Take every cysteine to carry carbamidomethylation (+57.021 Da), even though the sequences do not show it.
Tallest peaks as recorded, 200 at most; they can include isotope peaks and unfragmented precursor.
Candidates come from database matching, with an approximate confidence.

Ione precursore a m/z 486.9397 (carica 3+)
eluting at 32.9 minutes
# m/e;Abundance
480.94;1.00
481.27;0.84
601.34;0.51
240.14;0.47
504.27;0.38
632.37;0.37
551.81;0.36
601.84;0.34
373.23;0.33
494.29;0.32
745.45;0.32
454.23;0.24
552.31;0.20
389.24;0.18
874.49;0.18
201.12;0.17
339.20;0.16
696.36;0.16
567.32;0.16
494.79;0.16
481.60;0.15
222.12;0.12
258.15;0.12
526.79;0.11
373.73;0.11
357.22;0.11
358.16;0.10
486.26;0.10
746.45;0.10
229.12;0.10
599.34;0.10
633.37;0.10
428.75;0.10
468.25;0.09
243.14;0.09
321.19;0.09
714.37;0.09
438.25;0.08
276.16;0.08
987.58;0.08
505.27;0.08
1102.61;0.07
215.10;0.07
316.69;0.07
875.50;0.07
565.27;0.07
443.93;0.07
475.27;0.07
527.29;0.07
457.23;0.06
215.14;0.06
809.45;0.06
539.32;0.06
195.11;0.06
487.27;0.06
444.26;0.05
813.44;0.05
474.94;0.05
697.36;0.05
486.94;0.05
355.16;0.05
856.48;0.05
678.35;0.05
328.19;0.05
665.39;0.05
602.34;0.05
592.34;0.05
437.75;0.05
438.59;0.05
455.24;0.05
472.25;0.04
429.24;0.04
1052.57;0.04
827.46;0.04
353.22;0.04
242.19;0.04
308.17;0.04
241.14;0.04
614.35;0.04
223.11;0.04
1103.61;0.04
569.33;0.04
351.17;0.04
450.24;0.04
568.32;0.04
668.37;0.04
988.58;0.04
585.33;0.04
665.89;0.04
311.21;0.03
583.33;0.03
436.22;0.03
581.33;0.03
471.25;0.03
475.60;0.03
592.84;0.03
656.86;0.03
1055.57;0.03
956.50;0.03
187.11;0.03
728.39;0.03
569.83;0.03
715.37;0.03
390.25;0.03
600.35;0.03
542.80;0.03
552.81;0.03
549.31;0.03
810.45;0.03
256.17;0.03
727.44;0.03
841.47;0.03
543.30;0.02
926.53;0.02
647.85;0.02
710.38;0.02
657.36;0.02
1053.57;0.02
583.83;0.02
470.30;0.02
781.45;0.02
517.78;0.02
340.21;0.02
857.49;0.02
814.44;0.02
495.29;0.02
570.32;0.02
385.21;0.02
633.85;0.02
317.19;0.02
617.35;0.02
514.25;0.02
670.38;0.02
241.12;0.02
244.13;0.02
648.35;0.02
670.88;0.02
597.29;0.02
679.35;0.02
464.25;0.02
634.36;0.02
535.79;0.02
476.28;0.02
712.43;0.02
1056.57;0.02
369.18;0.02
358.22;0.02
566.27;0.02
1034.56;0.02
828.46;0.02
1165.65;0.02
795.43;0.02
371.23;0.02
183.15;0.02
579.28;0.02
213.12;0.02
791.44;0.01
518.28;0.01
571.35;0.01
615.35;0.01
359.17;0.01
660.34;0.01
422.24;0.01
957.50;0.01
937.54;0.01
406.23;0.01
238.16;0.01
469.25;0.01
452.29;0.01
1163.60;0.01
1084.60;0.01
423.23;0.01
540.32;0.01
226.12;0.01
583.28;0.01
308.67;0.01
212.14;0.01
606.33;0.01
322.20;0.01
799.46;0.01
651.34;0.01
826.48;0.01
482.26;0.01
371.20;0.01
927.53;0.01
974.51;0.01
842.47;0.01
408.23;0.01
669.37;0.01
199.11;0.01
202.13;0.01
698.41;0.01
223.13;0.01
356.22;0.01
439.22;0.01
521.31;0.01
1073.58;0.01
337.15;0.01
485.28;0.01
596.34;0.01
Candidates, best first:
1) EKVDLELKDLEK (99%)
Modified residues: none; Monoisotopic mass: 1457.7977 Da; Explained intensity: 81%; Cleavages seen: 11 of 11; Protein: ATP synthase subunit d, mitochondrial (CTHT_0014470, G0S1Q8); Neutral mass: 1457.797 Da
Identified fragments: 187.11 -> int VD-CO; 201.12 -> int DL-CO; 202.13 -> int DL-CO iso1; 215.10 -> int VD; 215.14 -> int LE-CO; 229.12 -> int DL; 240.14 -> b2-H2O+; 241.12 -> b2-NH3+; 241.14 -> b2-H2O+ iso1; 242.19 -> int LK; 243.14 -> int LE; 244.13 -> int KD; 258.15 -> b2+; 276.16 -> y2+; 308.17 -> y5-NH3++; 308.67 -> y5-NH3++ iso1; 316.69 -> y5++; 317.19 -> y5++ iso1; 328.19 -> int VDL; 339.20 -> b3-H2O+; 340.21 -> b3-H2O+ iso1; 356.22 -> int LEL; 357.22 -> b3+; 358.16 -> int DLE; 358.22 -> b3+ iso1; 359.17 -> int DLE iso1; 371.23 -> y3-H2O+; 373.23 -> y6++; 373.73 -> y6++ iso1; 389.24 -> y3+; 390.25 -> y3+ iso1; 428.75 -> y7-H2O++; 429.24 -> y7-H2O++ iso1; 437.75 -> y7++; 443.93 -> y11+++; 444.26 -> y11+++ iso1; 454.23 -> b4-H2O+; 455.24 -> b4-H2O+ iso1; 457.23 -> int VDLE; 470.30 -> int LKDL; 471.25 -> int DLEL; 472.25 -> b4+; 480.94 -> precursor-H2O+++; 481.27 -> precursor-NH3+++; 481.60 -> precursor-NH3+++ iso1; 485.28 -> y8-H2O++; 486.26 -> y4-H2O+; 486.94 -> precursor+++; 494.29 -> y8++; 494.79 -> y8++ iso1; 495.29 -> y8++ iso2; 504.27 -> y4+; 505.27 -> y4+ iso1; 526.79 -> b9-H2O++; 527.29 -> b9-H2O++ iso1; 535.79 -> b9++; 542.80 -> y9-H2O++; 543.30 -> y9-H2O++ iso1; 551.81 -> y9++; 552.31 -> y9++ iso1; 552.81 -> y9++ iso2; 567.32 -> b5-H2O+; 568.32 -> b5-H2O+ iso1; 583.33 -> b10-H2O++; 583.83 -> b10-H2O++ iso1; 585.33 -> b5+; 592.34 -> b10++; 592.84 -> b10++ iso1; 601.34 -> y10++; 601.84 -> y10++ iso1; 602.34 -> y10++ iso2; 614.35 -> y5-H2O+; 632.37 -> y5+; 633.37 -> y5+ iso1; 647.85 -> b11-H2O++; 648.35 -> b11-H2O++ iso1; 656.86 -> b11++; 657.36 -> b11++ iso1; 665.39 -> y11++; 665.89 -> y11++ iso1; 696.36 -> b6-H2O+; 697.36 -> b6-H2O+ iso1; 714.37 -> b6+; 715.37 -> b6+ iso1; 727.44 -> y6-H2O+; 745.45 -> y6+; 746.45 -> y6+ iso1; 799.46 -> a7+; 809.45 -> b7-H2O+; 810.45 -> b7-H2O+ iso1; 827.46 -> b7+; 828.46 -> b7+ iso1; 856.48 -> y7-H2O+; 857.49 -> y7-H2O+ iso1; 874.49 -> y7+; 875.50 -> y7+ iso1; 937.54 -> b8-H2O+; 987.58 -> y8+; 988.58 -> y8+ iso1; 1052.57 -> b9-H2O+; 1053.57 -> b9-H2O+ iso1; 1084.60 -> y9-H2O+; 1102.61 -> y9+; 1103.61 -> y9+ iso1; 1165.65 -> b10-H2O+

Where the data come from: Sample species: Thermochaetoides thermophila. Sample conditions: material: purified mitochondrial complex I. Cleaved with trypsin. Instrument and fragmentation method: Orbitrap Fusion Lumos, HCD.